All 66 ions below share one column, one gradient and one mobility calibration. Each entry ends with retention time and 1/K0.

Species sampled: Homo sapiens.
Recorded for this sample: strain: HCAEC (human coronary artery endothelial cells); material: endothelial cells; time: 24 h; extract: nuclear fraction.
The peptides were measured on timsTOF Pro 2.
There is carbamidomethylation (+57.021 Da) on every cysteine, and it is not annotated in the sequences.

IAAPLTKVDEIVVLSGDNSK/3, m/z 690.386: 39.7 min, 1/K0 0.956
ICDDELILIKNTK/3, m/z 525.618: 28.0 min, 1/K0 0.839
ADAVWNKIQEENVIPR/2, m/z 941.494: 33.1 min, 1/K0 1.117
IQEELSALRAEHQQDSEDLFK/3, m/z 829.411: 28.2 min, 1/K0 0.987
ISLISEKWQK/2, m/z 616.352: 21.8 min, 1/K0 0.962
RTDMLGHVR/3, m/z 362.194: 8.5 min, 1/K0 0.713
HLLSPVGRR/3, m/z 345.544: 8.6 min, 1/K0 0.701
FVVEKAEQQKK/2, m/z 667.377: 7.8 min, 1/K0 0.989
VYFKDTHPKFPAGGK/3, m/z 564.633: 13.7 min, 1/K0 0.863
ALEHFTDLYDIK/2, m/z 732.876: 32.5 min, 1/K0 1.022
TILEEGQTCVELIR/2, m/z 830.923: 34.6 min, 1/K0 1.076
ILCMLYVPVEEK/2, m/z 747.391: 41.8 min, 1/K0 1.015
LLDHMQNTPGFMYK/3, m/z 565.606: 28.2 min, 1/K0 0.803
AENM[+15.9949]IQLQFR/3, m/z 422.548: 18.7 min, 1/K0 0.755
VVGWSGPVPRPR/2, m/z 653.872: 20.6 min, 1/K0 0.962
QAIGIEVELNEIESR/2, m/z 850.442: 41.4 min, 1/K0 1.092
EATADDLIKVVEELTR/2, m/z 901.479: 51.8 min, 1/K0 1.189
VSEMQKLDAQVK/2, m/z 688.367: 14.2 min, 1/K0 1.016
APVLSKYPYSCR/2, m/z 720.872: 22.9 min, 1/K0 1.049
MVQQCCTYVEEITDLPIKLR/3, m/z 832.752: 44.8 min, 1/K0 1.046
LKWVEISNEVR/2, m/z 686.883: 26.3 min, 1/K0 1.000
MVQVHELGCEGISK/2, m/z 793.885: 18.1 min, 1/K0 1.049
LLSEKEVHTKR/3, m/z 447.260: 7.4 min, 1/K0 0.739
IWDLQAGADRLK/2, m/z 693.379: 26.7 min, 1/K0 0.987
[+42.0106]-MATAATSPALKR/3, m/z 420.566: 19.9 min, 1/K0 0.719
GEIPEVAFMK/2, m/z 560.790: 33.6 min, 1/K0 0.867
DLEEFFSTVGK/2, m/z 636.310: 44.2 min, 1/K0 0.922
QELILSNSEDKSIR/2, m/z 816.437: 18.3 min, 1/K0 1.042
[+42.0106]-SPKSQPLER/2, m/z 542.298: 11.4 min, 1/K0 0.877
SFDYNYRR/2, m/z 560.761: 11.1 min, 1/K0 0.892
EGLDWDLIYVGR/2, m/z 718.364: 47.0 min, 1/K0 0.994
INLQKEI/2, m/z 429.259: 19.1 min, 1/K0 0.774
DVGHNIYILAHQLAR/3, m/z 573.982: 36.3 min, 1/K0 0.856
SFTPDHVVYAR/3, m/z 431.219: 17.2 min, 1/K0 0.754
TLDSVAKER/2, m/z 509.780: 8.3 min, 1/K0 0.884
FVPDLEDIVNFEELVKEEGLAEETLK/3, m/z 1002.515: 52.9 min, 1/K0 1.081
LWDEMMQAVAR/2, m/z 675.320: 39.0 min, 1/K0 0.951
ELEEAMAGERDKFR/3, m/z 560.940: 16.0 min, 1/K0 0.849
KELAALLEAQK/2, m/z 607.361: 35.7 min, 1/K0 0.924
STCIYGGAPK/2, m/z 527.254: 11.4 min, 1/K0 0.846
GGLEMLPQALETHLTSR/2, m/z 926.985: 41.1 min, 1/K0 1.161
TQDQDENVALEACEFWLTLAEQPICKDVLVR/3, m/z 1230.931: 53.0 min, 1/K0 1.158
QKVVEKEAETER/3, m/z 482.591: 7.0 min, 1/K0 0.768
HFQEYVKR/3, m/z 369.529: 8.0 min, 1/K0 0.700
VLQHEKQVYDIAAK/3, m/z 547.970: 12.7 min, 1/K0 0.829
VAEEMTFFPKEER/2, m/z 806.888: 25.6 min, 1/K0 1.077
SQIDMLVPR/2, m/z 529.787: 28.2 min, 1/K0 0.872
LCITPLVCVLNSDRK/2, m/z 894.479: 40.9 min, 1/K0 1.184
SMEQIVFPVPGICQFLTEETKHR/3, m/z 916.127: 50.0 min, 1/K0 1.026
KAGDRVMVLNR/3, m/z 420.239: 9.8 min, 1/K0 0.764
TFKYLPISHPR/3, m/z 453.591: 17.1 min, 1/K0 0.804
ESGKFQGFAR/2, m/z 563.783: 10.8 min, 1/K0 0.873
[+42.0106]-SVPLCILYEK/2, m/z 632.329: 46.0 min, 1/K0 0.931
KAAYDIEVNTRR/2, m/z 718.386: 11.0 min, 1/K0 1.011
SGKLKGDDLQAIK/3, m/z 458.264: 10.0 min, 1/K0 0.791
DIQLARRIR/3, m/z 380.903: 12.3 min, 1/K0 0.697
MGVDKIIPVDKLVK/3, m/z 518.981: 32.5 min, 1/K0 0.814
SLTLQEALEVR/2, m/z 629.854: 32.3 min, 1/K0 0.950
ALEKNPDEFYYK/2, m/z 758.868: 17.4 min, 1/K0 1.018
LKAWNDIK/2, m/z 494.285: 13.4 min, 1/K0 0.859
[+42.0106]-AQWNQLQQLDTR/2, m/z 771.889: 38.4 min, 1/K0 1.024
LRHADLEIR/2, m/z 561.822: 10.2 min, 1/K0 0.904
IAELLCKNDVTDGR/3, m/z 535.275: 19.8 min, 1/K0 0.818
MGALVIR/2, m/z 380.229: 17.2 min, 1/K0 0.754
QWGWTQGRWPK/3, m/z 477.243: 25.9 min, 1/K0 0.805
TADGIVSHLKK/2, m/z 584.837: 10.2 min, 1/K0 0.912